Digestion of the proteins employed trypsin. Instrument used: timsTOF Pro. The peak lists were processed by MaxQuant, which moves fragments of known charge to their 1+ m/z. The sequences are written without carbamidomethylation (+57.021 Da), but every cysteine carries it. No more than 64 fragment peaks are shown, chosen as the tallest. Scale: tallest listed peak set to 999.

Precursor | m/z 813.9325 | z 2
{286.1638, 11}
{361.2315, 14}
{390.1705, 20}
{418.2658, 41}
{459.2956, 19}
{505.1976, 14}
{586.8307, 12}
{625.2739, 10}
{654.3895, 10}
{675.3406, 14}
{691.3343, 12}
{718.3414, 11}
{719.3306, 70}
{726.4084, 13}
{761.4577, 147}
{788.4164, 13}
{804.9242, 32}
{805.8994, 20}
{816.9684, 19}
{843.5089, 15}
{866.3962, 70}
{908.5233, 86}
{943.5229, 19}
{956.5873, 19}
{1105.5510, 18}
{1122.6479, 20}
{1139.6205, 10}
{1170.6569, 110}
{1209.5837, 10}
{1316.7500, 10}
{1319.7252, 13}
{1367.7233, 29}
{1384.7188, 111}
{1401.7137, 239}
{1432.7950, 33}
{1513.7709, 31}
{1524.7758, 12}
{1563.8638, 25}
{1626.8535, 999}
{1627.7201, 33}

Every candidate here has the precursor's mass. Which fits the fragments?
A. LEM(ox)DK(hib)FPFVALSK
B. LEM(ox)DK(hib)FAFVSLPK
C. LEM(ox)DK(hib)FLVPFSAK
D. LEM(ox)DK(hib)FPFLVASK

Candidate A: LEM(ox)DK(hib)FPFVALSK.

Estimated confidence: 0.90
Fragment ions:
m/z 390.1705: b3
m/z 418.2658: y4
m/z 505.1976: b4
m/z 691.3343: a5
m/z 719.3306: b5
m/z 761.4577: y7
m/z 804.9242: precursor-H2O++
m/z 866.3962: b6
m/z 908.5233: y8
m/z 1122.6479: y9
m/z 1209.5837: b9
m/z 1384.7188: y11
m/z 1513.7709: y12
m/z 1626.8535: precursor